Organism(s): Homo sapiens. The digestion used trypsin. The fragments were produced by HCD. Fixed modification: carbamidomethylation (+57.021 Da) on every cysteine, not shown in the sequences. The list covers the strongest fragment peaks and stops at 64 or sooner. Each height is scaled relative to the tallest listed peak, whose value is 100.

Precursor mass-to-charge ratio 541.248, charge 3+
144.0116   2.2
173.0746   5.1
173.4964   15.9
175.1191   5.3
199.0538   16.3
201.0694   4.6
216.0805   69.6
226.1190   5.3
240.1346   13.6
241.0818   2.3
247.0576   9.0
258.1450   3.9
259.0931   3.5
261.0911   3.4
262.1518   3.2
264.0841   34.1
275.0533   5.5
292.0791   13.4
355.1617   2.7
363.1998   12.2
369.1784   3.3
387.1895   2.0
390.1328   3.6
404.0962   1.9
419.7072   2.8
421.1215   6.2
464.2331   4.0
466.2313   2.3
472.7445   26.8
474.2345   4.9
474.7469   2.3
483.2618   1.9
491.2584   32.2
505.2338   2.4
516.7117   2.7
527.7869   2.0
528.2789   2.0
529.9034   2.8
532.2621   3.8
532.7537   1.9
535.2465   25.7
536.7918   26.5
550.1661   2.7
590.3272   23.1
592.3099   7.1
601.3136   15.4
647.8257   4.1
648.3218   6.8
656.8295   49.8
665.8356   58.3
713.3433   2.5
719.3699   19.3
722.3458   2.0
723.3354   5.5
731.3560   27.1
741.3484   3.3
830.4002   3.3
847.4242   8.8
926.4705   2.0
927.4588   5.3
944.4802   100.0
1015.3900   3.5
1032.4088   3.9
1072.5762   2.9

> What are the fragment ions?
175.1191 -> y(1), 262.1518 -> y(2), 363.1998 -> y(3), 491.2584 -> y(4), 590.3272 -> y(5), 719.3699 -> y(6), 847.4242 -> y(7), 944.4802 -> y(8), 472.7445 -> y(8)^2+, 1072.5762 -> y(9), 536.7918 -> y(9)^2+, 601.3136 -> y(10)^2+, 665.8356 -> y(11)^2+, 731.3560 -> y(12)^2+, 292.0791 -> b(2), 421.1215 -> b(3), 550.1661 -> b(4), 1032.4088 -> b(8), 516.7117 -> b(8)^2+, 474.2345 -> y(4)-NH3, 830.4002 -> y(7)-NH3, 926.4705 -> y(8)-H2O, 927.4588 -> y(8)-NH3, 464.2331 -> y(8)-NH3^2+, 527.7869 -> y(9)-H2O^2+, 528.2789 -> y(9)-NH3^2+, 592.3099 -> y(10)-H2O^2+, 656.8295 -> y(11)-H2O^2+, 722.3458 -> y(12)-H2O^2+, 1015.3900 -> b(8)-NH3, 264.0841 -> a(2), 535.2465 -> precursor-H2O^3+, 226.1190 -> int(PQ), 240.1346 -> int(EK-H2O), 241.0818 -> int(EE-H2O), 258.1450 -> int(EK), 259.0931 -> int(EE), 261.0911 -> int(ME), 355.1617 -> int(PQE), 369.1784 -> int(EEK-H2O), 387.1895 -> int(EEK), 390.1328 -> int(MEE)

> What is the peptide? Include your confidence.
CMEEKPQEVQTSR
Conf.: confident

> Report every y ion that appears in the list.
y1, y2, y3, y4, y5, y6, y7, y8, y9, y10, y11 and y12.

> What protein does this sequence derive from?
NAD-dependent protein deacetylase sirtuin-1 (SIRT1, Q96EB6), residues 574 to 586.

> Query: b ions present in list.
b2, b3, b4 and b8.

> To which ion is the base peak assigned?
The ion at m/z 944.4802 is y(8), corresponding to the last 8 residues (PQEVQTSR), charge 1+.